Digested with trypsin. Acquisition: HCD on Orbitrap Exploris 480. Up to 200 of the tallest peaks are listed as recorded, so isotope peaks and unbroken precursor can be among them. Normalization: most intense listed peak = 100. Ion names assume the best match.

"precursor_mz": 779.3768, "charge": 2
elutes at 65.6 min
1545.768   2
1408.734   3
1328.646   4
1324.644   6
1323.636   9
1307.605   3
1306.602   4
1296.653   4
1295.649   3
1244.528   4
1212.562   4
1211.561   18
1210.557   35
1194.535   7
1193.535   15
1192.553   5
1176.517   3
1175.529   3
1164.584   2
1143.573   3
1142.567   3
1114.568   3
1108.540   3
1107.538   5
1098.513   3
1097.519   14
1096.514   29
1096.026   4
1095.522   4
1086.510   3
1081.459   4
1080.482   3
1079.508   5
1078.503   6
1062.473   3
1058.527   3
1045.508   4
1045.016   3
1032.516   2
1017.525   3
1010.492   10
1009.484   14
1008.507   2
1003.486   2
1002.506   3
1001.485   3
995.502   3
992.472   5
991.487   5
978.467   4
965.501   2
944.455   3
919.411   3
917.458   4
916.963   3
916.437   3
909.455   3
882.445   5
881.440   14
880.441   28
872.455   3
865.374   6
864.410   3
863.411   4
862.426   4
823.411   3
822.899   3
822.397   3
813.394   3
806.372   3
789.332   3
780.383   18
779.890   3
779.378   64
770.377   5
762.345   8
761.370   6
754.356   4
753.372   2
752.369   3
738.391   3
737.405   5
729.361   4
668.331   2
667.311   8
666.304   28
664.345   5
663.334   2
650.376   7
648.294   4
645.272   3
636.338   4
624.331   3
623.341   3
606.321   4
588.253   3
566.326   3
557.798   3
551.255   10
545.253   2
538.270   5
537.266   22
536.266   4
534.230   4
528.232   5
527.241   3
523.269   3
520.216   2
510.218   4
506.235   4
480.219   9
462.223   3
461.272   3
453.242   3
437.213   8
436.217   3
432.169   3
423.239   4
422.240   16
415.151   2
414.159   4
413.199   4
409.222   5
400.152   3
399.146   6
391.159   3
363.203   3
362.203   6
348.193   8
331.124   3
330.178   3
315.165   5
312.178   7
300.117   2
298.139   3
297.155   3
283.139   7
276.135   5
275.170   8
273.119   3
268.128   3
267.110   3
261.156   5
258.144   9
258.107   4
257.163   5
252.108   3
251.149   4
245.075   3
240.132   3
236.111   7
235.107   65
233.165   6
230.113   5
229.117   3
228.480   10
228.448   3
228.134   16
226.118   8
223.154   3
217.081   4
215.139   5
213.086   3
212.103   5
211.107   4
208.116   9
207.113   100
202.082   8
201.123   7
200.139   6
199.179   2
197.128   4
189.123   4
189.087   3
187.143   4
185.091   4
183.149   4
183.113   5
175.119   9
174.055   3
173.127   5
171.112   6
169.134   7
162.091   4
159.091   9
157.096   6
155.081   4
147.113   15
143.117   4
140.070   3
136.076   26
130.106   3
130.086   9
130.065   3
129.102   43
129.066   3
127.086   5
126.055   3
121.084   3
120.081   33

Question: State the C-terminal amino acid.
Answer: That is lysine (K).

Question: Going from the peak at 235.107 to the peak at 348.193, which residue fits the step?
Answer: The spacing comes out at 113.086. That corresponds to leucine or isoleucine (L/I), residue mass 113.084.

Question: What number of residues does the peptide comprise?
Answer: Its length is 13 residues.

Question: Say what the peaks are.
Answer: 147.113 y1+ +K; 275.170 y2+ +Q; 422.240 y3+ +F; 537.266 y4+ +D; 666.304 y5+ +E; 880.441 y7+ +TI; 1009.484 y8+ +E; 1096.514 y9+ +S; 1210.557 y10+ +N; 1323.636 y11+ +I; 235.107 b2+ +SF; 348.193 b3+ +I; 129.102 y1-H2O+; 130.086 y1-NH3+; 257.163 y2-H2O+; 258.144 y2-NH3+; 648.294 y5-H2O+; 862.426 y7-H2O+; 863.411 y7-NH3+; 1078.503 y9-H2O+; 1192.553 y10-H2O+; 1193.535 y10-NH3+; 330.178 b3-H2O+; 207.113 a2+; 770.377 precursor-H2O++; 779.378 precursor++; 187.143 internal-TI-CO; 189.087 internal-SE-CO; 197.128 internal-TI-H2O; 200.139 internal-IN-CO; 202.082 internal-NS; 215.139 internal-TI; 217.081 internal-SE; 228.134 internal-IN; 245.075 internal-ED; 276.135 internal-FQ; 297.155 internal-INS-H2O; 315.165 internal-INS; 331.124 internal-NSE; 391.159 internal-DFQ; 432.169 internal-NSET; 120.081 imm F; 121.084 imm F M+1; 130.106 y1-H2O+ M+1; 208.116 a2+ M+1; 236.111 b2+ M+1; 423.239 y3+ M+1; 538.270 y4+ M+1; 667.311 y5+ M+1; 864.410 y7-NH3+ M+1; 881.440 y7+ M+1; 882.445 y7+ M+2; 1010.492 y8+ M+1; 1079.508 y9-H2O+ M+1; 1097.519 y9+ M+1; 1098.513 y9+ M+2; 1194.535 y10-NH3+ M+1; 1211.561 y10+ M+1; 1212.562 y10+ M+2; 1324.644 y11+ M+1

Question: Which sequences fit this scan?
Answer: {"SFINSETIEDFQK": "99%"}